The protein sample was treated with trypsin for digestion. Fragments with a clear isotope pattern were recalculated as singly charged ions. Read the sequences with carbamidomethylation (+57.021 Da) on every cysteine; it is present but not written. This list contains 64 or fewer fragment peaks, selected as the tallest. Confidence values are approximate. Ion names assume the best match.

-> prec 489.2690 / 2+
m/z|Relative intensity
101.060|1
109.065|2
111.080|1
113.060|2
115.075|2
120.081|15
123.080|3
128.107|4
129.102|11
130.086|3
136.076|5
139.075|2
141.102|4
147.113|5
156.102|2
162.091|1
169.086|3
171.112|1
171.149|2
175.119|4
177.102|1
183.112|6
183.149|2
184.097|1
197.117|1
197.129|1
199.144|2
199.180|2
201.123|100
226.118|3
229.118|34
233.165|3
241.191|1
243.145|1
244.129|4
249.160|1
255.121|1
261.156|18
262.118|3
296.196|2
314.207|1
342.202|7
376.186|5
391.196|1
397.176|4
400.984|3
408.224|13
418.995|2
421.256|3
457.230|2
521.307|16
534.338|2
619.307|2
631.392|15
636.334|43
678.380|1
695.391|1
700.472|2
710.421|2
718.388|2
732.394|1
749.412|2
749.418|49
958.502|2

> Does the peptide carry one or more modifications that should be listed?
No, none.

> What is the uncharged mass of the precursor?
976.523 Da, calculated as (m/z − 1.00728) × 2.

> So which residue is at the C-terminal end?
Lysine, written K.

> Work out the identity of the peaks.
F immonium (120.081); y1-H2O+ (129.102); y1-NH3+ (130.086); y1+ (147.113); a2+ (201.123); b2+ (229.118); y2-H2O+ (243.145); y2-NH3+ (244.129); y2+ (261.156); int. FN (262.118); a3+ (314.207); b3+ (342.202); int. DLF (376.186); y3-NH3+ (391.196); y3+ (408.224); b4+ (457.230); y4+ (521.307); y5-NH3+ (619.307); y5+ (636.334); y6-NH3+ (732.394); y6+ (749.418)

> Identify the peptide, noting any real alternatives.
#1 DLIDLFNK, probability 0.99

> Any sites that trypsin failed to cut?
No missed sites.

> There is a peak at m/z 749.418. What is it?
The ion at m/z 749.418 is y6+, corresponding to the last 6 residues (IDLFNK), charge 1+.

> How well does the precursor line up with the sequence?
Using the theoretical m/z of 489.2687, one obtains an error of +0.5 ppm.